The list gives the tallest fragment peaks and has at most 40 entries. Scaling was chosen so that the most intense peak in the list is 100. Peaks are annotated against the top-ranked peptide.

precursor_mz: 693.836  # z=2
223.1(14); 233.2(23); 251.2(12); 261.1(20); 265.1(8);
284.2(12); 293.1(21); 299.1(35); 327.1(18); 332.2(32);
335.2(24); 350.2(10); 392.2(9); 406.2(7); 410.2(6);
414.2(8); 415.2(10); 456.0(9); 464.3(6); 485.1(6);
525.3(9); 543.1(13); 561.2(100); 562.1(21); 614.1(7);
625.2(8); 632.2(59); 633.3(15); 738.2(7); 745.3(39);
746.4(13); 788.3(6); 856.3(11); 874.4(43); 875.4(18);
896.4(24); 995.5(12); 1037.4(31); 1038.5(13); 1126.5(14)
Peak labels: y2-NH3 = 261.1 | b3-H2O = 332.2 | y3 = 335.2 | b3 = 350.2 | y4 = 464.3 | a4 = 485.1 | y5-H2O = 543.1 | y5 = 561.2 | y5 isotope = 562.1 | b5-NH3 = 625.2 | y6 = 632.2 | y6 isotope = 633.3 | b6-NH3 = 738.2 | y7 = 745.3 | y7 isotope = 746.4 | y8-H2O = 856.3 | y8 = 874.4 | y8 isotope = 875.4 | y9 = 1037.4 | y9 isotope = 1038.5
First choice: VSYYEIAPEGMK [very strong]
Formula: C63H95N13O20S | Calculated monoisotopic mass: 1385.6537 Da | Species: Bacillus subtilis | Order not fixed by the main ion series: V1-Y3, G10-K12

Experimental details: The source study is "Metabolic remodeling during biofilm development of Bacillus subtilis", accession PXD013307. Sample: Bacillus subtilis subsp. subtilis NCIB 3610 = ATCC 6051 = DSM 10. Experimental condition: strain: NCIB 3610; material: pellicle biofilm cells; time: 32 h. Proteins were cut into peptides with trypsin. Fragmented using HCD. Fragment masses are of low resolution, good to about 0.5 m/z.